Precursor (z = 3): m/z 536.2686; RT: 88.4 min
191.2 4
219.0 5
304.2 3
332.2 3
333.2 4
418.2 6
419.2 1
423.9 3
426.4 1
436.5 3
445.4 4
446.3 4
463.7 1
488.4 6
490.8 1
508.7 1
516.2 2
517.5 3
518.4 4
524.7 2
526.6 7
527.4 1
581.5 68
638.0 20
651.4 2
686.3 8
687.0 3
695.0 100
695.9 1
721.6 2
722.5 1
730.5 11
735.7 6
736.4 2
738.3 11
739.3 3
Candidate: FANISVENTEGNRR (99%)
PTMs: none
Formula: C66H107N23O24
Calculated monoisotopic mass: 1605.7859 Da
Mass error: -1.2 ppm
Share of listed intensity explained: 77%
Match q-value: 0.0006
Observed mass: 1605.784 Da
Order taken from the database: S5-V6, N8-G11, N12-R14
Assigned peaks: a2 at 191.2 | b2 at 219.0 | b3 at 333.2 | y7(2+) at 423.9 | y3 at 445.4 | b4 at 446.3 | y8(2+) at 488.4 | y10(2+) at 581.5 | y11(2+) at 638.0 | y12-NH3(2+) or y12-H2O(2+) at 686.3 | y12(2+) at 695.0 | y13(2+) at 730.5

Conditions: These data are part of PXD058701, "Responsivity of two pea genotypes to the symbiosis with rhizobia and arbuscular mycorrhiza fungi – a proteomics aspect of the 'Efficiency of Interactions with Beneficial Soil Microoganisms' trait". Sample organism: Lathyrus oleraceus. Recorded for this sample: strain: k-3358 (low responsive); material: root; treatment: Rhizobium leguminosarum bv. viciae RCAM 1026 + arbuscular mycorrhizal fungi; time: 4 weeks growth; medium: non-sterile soil. The peptides result from digestion with trypsin. MS/MS on LTQ Orbitrap, fragmentation by CID. The fragment scans are low resolution (about ±0.5 m/z).